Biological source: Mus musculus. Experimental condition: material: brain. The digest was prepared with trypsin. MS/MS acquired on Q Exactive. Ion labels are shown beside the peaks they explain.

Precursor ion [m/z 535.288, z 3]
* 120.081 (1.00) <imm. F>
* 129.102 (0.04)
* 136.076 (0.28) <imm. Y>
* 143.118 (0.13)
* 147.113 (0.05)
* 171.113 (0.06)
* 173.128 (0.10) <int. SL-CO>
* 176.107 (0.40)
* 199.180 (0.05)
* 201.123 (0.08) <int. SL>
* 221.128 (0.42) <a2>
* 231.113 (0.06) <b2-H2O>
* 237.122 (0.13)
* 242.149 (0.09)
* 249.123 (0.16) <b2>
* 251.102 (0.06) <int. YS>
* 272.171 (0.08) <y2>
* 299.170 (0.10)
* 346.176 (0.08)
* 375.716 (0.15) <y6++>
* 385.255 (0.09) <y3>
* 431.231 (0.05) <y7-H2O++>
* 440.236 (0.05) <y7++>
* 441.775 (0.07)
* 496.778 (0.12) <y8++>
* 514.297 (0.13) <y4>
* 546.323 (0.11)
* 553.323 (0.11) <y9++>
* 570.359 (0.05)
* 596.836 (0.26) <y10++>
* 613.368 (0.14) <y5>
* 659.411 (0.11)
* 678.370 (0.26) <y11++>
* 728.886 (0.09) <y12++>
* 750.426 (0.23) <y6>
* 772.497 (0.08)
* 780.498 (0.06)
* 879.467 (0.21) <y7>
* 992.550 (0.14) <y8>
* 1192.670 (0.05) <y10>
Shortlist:
1) FTYSLLEHVELPR [0.99]
Formula: C75H114N18O21 | Matched intensity: 73% | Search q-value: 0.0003 | From protein: Dematin (Dmtn, Q9WV69) | Residues: 68-80 | Organism: Mus musculus | Order not shown by the fragments: P12-R13